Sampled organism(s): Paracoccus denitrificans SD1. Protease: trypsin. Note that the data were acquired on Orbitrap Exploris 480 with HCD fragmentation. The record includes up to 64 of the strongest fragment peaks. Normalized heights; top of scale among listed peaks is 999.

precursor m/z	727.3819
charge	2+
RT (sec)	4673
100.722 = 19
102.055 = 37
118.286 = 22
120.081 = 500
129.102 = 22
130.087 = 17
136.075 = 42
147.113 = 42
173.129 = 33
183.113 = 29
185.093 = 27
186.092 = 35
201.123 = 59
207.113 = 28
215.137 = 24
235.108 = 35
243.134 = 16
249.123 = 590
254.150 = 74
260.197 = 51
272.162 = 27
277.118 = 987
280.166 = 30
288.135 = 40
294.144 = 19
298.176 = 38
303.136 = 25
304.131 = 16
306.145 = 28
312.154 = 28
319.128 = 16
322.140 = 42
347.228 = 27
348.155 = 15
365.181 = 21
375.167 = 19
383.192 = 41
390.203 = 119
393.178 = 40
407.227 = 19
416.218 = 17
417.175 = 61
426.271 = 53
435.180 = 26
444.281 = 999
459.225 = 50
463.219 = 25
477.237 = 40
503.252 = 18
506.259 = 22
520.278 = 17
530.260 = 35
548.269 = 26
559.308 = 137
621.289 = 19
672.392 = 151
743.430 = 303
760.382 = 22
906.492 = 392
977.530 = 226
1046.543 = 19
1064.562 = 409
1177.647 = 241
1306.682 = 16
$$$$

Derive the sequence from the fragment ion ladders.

With m/z 727.3819 and charge 2+, the precursor has a neutral mass of 1452.749 Da.

y series from the C-terminal end, starting value H2O + H+ (19.018):
y1 147.113: +128.095 = K
y2 260.197: +113.084 = L/I
y3 347.228: +87.031 = S
y4 444.281: +97.053 = P
y5 559.308: +115.027 = D
y6 672.392: +113.084 = L/I
y7 743.430: +71.038 = A
y8 906.492: +163.062 = Y
y9 977.530: +71.038 = A
y10 1064.562: +87.032 = S
y11 1177.647: +113.085 = L/I
y12 1306.682: +129.035 = E
What is left from the last y ion to MH+: 147.07 = F

The b-ion series, read from the N-terminus, with a start of 1.007 (one proton):
b2 277.118: +276.111 = possibly E + F (order not shown)
b3 390.203: +113.085 = L/I
b4 477.237: +87.034 = S
b5 548.269: +71.032 = A

The matching peptide is FELSAYALDPSIK; 1452.750 Da is its calculated mass. The steps do not tell L from I, so the letters chosen there are not shown by the ladders.

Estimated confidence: 99%
Peak annotations: {"y1+": 147.113, "y2+": 260.197, "y3+": 347.228, "y4+": 444.281, "y5+": 559.308, "y6+": 672.392, "y7+": 743.430, "y8+": 906.492, "y9+": 977.530, "y10+": 1064.562, "y11+": 1177.647, "y12+": 1306.682, "b2+": 277.118, "b3+": 390.203, "b4+": 477.237, "b5+": 548.269, "y1-H2O+": 129.102, "y1-NH3+": 130.087, "y4-H2O+": 426.271, "y10-H2O+": 1046.543, "b4-H2O+": 459.225, "b5-H2O+": 530.260, "a2+": 249.123, "a5+": 520.278, "int LS-CO": 173.129, "int LS-H2O": 183.113, "int PS": 185.093, "int LS": 201.123, "int AY-CO": 207.113, "int EL-CO": 215.137, "int AY": 235.108, "int EL": 243.134, "int LSA-H2O": 254.150, "int LSA": 272.162, "int PSI-H2O": 280.166, "int PSI": 298.176, "int SAY-H2O": 304.131, "int AYA": 306.145, "int SAY": 322.140, "int SAYA": 393.178, "int YALD": 463.219, "immonium E": 102.055, "immonium F": 120.081, "immonium Y": 136.075}